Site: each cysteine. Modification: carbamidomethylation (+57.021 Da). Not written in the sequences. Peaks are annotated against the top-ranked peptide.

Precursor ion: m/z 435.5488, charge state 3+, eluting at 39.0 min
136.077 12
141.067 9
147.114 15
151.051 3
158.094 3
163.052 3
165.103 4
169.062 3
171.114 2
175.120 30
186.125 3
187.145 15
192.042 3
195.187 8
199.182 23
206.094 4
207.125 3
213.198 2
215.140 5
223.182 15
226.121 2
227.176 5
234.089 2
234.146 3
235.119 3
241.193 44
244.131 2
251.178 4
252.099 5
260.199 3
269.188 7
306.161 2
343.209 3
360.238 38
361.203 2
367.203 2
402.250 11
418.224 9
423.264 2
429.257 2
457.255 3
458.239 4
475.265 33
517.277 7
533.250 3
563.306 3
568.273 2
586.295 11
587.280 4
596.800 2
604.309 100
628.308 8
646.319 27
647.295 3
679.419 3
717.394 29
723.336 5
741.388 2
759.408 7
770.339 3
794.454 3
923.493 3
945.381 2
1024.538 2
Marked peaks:
175.120,y1 +R
361.203,y2 +W
418.224,y3 +G
533.250,y4 +D
647.295,y5 +N
215.140,b2 +TI
158.094,y1-NH3
945.381,y8-NH3
187.145,a2
Rank 1: TIKDAENDGWR, probability 90%
Modified residues: none; Formula: C55H85N17O20; Precursor mass error: +6.8 ppm; Explained intensity: 12%; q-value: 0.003

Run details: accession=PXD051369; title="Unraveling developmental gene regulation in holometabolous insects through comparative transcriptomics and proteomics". The material is from Bombyx mori. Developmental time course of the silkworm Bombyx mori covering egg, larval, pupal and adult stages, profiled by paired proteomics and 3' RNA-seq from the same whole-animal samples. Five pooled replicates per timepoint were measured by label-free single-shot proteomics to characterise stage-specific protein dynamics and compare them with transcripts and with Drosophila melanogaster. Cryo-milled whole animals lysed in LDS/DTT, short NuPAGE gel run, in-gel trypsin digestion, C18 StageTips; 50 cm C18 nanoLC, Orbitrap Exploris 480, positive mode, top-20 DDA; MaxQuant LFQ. Sample details: material: whole animal; time: egg, freshly laid (white); stage: egg. The protease used was trypsin. Spectra were recorded on Orbitrap Exploris 480 using HCD fragmentation.